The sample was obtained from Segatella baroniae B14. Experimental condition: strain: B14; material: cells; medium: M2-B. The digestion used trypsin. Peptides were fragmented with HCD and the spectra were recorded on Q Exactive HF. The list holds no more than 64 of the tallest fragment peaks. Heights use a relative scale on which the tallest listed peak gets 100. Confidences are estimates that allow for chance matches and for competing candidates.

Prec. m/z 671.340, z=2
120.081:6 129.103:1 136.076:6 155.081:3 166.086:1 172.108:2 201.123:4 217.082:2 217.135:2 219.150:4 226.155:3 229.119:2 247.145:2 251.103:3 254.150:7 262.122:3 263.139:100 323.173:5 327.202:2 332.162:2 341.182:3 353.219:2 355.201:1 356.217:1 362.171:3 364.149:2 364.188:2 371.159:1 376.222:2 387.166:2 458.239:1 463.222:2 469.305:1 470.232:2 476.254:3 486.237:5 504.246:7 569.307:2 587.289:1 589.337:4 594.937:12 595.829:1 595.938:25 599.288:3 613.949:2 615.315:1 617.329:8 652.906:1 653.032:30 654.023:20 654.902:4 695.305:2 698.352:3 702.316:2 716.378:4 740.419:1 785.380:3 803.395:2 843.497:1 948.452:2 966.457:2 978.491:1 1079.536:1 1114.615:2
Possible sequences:
1. VFDTPGVSYIPF (0.99)
Modified residues: none; Molecular formula: C66H92N12O18; Monoisotopic mass: 1340.6653 Da; Share of listed intensity explained: 54%; Protein: Putative SusD/RagB family protein (PBR_2392, D8DUB6); Observed mass: 1340.665 Da; Cleavage: one end was not made by the enzyme
Interpreted peaks:
120.081 6 immonium F
129.103 1 ?
136.076 6 immonium Y
155.081 3 int(PG)
166.086 1 y1
172.108 2 ?
201.123 4 ?
217.082 2 int(DT)
217.135 2 ?
219.150 4 a2
226.155 3 ?
229.119 2 ?
247.145 2 b2
251.103 3 int(SY)
254.150 7 int(PGV)
262.122 3 ?
263.139 100 y2
323.173 5 ?
327.202 2 ?
332.162 2 ?
341.182 3 int(PGVS)
353.219 2 ?
355.201 1 ?
356.217 1 ?
362.171 3 b3
364.149 2 int(FDT)
364.188 2 int(SYI)
371.159 1 int(DTPG)
376.222 2 y3
387.166 2 ?
458.239 1 ?
463.222 2 b4
469.305 1 ?
470.232 2 ?
476.254 3 ?
486.237 5 ?
504.246 7 int(PGVSY)
569.307 2 ?
587.289 1 ?
589.337 4 ?
594.937 12 ?
595.829 1 ?
595.938 25 ?
599.288 3 b6-H2O
613.949 2 ?
615.315 1 ?
617.329 8 int(PGVSYI)
652.906 1 ?
653.032 30 ?
654.023 20 ?
654.902 4 ?
695.305 2 ?
698.352 3 b7-H2O
702.316 2 ?
716.378 4 ?
740.419 1 ?
785.380 3 b8-H2O
803.395 2 b8
843.497 1 ?
948.452 2 b9-H2O
966.457 2 b9
978.491 1 ?
1079.536 1 b10
1114.615 2 ?